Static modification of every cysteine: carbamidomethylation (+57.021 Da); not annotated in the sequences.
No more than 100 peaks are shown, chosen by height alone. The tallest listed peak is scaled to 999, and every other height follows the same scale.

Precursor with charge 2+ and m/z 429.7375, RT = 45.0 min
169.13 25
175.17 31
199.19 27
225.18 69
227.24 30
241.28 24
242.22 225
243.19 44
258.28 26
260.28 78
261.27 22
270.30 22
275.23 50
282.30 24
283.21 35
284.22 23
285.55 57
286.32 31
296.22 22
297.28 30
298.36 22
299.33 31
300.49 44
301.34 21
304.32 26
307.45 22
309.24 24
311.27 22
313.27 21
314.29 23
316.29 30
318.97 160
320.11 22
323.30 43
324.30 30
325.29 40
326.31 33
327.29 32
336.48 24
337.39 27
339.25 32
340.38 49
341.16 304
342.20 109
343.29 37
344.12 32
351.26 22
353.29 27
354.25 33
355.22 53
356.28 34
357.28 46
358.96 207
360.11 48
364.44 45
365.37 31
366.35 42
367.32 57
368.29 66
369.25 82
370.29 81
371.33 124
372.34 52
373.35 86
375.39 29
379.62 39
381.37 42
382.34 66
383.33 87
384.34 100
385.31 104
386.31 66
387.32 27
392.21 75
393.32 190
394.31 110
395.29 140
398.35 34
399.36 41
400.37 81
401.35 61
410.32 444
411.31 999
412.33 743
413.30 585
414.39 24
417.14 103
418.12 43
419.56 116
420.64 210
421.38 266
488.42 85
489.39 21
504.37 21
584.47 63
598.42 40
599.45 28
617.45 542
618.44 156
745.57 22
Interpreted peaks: 260.28 = y2 +AR(+14.02), 488.42 = y4 +EV, 745.57 = y6 +EQ, 373.35 = y6 2+, 371.33 = b3 +LEQ, 242.22 = y2-H2O, 341.16 = y3-H2O, 353.29 = b3-H2O, 354.25 = b3-NH3, 420.64 = precursor-H2O 2+, 489.39 = y4 M+1
First choice: LEQEVAR(+14.02)
Posterior probability: 25%
Could also be: LQEALER (prob. 10%); LEQE(+14.02)VAR (prob. 5%); something unlisted (prob. 60%)

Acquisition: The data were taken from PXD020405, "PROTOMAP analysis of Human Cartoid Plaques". The sample under study is from Homo sapiens. The sample: material: carotid atherosclerotic plaque tissue; clinical group: carotid atherosclerosis; method: SDS-PAGE in-gel tryptic digest, label-free LC-MS/MS; fraction: gel band 8. Digested with trypsin. MS2 fragmentation method: CID. The fragment scans are low resolution (about ±0.5 m/z).